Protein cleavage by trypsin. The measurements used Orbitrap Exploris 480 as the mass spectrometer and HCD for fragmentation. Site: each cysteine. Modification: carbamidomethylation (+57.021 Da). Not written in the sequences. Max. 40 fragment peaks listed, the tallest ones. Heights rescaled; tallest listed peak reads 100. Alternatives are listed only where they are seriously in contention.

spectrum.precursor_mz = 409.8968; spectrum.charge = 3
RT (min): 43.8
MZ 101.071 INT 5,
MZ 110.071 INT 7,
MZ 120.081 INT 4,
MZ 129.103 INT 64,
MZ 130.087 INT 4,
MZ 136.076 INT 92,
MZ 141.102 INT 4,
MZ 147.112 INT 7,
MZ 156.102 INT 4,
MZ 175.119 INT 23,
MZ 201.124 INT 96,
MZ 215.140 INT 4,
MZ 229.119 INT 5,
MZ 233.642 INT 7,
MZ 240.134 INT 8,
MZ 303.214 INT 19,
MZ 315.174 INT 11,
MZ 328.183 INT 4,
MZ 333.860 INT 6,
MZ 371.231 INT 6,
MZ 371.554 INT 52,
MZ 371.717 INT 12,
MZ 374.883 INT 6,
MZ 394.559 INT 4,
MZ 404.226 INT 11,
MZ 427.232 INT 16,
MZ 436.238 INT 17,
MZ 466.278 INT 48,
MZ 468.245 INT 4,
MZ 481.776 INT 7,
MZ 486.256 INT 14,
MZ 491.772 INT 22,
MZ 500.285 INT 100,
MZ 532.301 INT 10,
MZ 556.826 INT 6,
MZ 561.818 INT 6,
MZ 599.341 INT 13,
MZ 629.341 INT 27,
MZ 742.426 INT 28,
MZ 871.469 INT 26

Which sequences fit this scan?
DIKELYYKR
Conf.: confident
Alternatives: none close

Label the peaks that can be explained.
175.119 [y1], 303.214 [y2], 466.278 [y3], 233.642 [y3^2], 629.341 [y4], 315.174 [y4^2], 742.426 [y5], 371.717 [y5^2], 871.469 [y6], 436.238 [y6^2], 500.285 [y7^2], 333.860 [y7^3], 556.826 [y8^2], 371.554 [y8^3], 229.119 [b2], 486.256 [b4], 599.341 [b5], 427.232 [y6-H2O^2], 491.772 [y7-NH3^2], 468.245 [b4-H2O], 201.124 [a2], 371.231 [int(IKE)], 136.076 [imm Y]